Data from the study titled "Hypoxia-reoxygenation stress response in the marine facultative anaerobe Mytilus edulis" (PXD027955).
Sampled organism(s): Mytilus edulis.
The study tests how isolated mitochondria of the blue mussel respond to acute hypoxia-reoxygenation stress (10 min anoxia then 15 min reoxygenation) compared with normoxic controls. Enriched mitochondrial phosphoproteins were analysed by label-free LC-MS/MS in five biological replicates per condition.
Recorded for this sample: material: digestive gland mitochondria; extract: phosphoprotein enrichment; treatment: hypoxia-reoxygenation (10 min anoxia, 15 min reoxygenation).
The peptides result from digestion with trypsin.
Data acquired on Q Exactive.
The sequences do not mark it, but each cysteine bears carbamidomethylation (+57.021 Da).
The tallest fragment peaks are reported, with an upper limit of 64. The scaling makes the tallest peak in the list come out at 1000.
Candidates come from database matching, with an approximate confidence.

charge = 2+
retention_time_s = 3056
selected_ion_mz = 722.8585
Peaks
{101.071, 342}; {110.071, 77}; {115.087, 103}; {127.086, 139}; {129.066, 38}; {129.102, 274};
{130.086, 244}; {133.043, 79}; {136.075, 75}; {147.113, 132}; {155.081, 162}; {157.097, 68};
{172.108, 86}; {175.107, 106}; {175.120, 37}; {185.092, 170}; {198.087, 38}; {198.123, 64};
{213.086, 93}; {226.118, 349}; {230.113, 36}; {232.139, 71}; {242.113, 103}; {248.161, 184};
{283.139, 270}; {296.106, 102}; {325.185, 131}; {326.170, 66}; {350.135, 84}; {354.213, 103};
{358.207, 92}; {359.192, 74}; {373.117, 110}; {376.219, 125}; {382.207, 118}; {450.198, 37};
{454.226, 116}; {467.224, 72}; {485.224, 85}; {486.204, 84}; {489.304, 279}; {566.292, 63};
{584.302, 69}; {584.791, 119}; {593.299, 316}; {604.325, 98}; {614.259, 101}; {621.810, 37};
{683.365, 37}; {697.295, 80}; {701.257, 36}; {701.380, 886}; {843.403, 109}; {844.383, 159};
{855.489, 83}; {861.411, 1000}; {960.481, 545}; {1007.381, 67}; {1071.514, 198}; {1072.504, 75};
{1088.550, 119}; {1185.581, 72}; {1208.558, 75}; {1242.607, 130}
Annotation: [(147.113, "y1 +K"), (248.161, "y2 +T"), (376.219, "y3 +Q"), (489.304, "y4 +L"), (604.325, "y5 +D"), (701.380, "y6 +P"), (861.411, "y7 +C"), (960.481, "y8 +V"), (1088.550, "y9 +Q"), (1185.581, "y10 +P"), (593.299, "y10(2+)"), (1242.607, "y11 +G"), (621.810, "y11(2+)"), (584.302, "b6"), (129.102, "y1-18"), (130.086, "y1-17"), (358.207, "y3-18"), (359.192, "y3-17"), (683.365, "y6-18"), (843.403, "y7-18"), (844.383, "y7-17"), (1071.514, "y9-17"), (584.791, "y10-17(2+)"), (185.092, "b2-18"), (242.113, "b3-18"), (467.224, "b5-18"), (566.292, "b6-18"), (175.107, "a2"), (127.086, "internal GP-28"), (155.081, "internal GP"), (198.123, "internal PQ-28"), (213.086, "internal PD"), (226.118, "internal PQ"), (230.113, "internal QT"), (283.139, "internal GPQ"), (325.185, "internal PQV"), (326.170, "internal PDL"), (373.117, "internal CPD"), (382.207, "internal GPQV"), (454.226, "internal PDLQ"), (486.204, "internal CPDL"), (697.295, "internal PQVCPD"), (101.071, "Imm-Q"), (133.043, "Imm-C(cam)")]
Call: TTGPQVCPDLQTK
Probability correct: 0.99
Monoisotopic mass: 1443.7028 Da; Precursor error: -0.2 ppm; Explained intensity: 85%; Bond coverage: 11 of 12; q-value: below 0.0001; Source protein: CHCHD3 (MEDL_54323, A0A8S3UF83); Position in protein: 113-125; Taxon: Mytilus edulis